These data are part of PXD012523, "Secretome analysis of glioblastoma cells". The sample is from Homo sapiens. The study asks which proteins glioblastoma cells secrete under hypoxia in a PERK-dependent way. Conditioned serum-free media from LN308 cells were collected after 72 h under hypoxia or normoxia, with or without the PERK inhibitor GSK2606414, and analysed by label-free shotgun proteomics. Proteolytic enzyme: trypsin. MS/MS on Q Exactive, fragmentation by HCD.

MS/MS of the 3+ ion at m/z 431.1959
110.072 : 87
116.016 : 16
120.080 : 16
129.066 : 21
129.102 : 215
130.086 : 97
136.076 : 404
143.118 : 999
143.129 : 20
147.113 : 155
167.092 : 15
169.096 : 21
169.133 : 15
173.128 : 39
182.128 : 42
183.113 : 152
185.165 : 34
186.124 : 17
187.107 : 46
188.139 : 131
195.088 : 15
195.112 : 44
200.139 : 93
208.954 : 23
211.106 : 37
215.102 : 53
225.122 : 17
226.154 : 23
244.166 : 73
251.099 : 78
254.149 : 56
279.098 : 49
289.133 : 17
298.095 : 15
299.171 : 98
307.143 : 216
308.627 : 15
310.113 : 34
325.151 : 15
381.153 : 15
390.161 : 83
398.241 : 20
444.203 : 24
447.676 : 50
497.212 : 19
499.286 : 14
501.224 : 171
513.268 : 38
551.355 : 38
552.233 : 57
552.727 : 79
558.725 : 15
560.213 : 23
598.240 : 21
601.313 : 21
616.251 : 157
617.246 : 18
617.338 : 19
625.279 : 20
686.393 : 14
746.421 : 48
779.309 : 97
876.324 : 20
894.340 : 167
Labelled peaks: 147.113 = y(1) +K | 307.143 = y(2) +C(+57.02) | 444.203 = y(3) +H | 501.224 = y(4) +G | 616.251 = y(5) +D | 308.627 = y(5)++ | 779.309 = y(6) +Y | 390.161 = y(6)++ | 894.340 = y(7) +D | 447.676 = y(7)++ | 497.212 = y(8)++ +V | 299.171 = b(2) +(+57.02)-IQ | 398.241 = b(3) +V | 513.268 = b(4) +D | 129.102 = y(1)-H2O | 130.086 = y(1)-NH3 | 289.133 = y(2)-H2O | 598.240 = y(5)-H2O | 381.153 = y(6)-H2O++ | 876.324 = y(7)-H2O | 552.233 = y(9)-H2O++ | 552.727 = y(9)-NH3++ | 143.118 = a(1) | 167.092 = internal-GH-CO | 187.107 = internal-VD-CO | 195.088 = internal-GH | 215.102 = internal-VD | 279.098 = internal-DY | 298.095 = internal-HC(+57.02) | 310.113 = internal-DGH | 110.072 = H immonium | 136.076 = Y immonium
Interpretation: (+57.02)-IQVDYDGHC(+57.02)K
Confidence: fair, 75%